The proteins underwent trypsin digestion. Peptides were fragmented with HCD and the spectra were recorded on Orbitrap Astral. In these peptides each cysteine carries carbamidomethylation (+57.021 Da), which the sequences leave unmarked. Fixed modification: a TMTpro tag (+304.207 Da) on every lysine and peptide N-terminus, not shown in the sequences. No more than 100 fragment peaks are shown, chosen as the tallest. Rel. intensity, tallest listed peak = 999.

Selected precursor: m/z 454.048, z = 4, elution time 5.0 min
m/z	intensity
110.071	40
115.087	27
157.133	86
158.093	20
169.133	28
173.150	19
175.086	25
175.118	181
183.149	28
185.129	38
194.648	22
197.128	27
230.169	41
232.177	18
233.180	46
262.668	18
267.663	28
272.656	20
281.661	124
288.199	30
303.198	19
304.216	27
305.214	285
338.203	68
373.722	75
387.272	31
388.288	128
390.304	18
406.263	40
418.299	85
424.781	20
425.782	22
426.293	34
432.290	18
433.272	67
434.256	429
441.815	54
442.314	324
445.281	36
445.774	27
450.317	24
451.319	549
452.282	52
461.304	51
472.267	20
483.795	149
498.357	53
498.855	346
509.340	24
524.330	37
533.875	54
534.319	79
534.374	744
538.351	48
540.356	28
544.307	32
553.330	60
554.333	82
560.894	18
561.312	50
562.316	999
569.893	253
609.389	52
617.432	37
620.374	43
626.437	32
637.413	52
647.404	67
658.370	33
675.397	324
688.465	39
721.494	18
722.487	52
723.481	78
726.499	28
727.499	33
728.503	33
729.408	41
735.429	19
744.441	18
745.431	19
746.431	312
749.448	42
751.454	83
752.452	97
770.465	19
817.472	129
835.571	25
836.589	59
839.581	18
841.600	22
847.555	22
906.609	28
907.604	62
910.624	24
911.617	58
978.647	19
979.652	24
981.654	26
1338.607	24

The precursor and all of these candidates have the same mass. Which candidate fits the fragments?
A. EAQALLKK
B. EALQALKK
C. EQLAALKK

C, that is, EQLAALKK. Per candidate, the matched b and y ions number 5 for A, 7 for B and 11 for C.

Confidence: 0.99
Peak annotations: 562.316 b2+; 534.374 y4++; 451.319 y1+; 434.256 b1+; 498.855 y3++; 442.314 y2++; 675.397 b3+; 746.431 b4+; 305.214 intact tag; 569.893 y5++; 817.472 b5+; 157.133 internal LA-CO; 534.319 a2+; 647.404 a3+; 729.408 b4-NH3+; 406.263 a1+; 688.465 internal AALK; 185.129 internal LA; 617.432 internal ALK; 658.370 b3-NH3+; 626.437 y6++; 544.307 b2-H2O+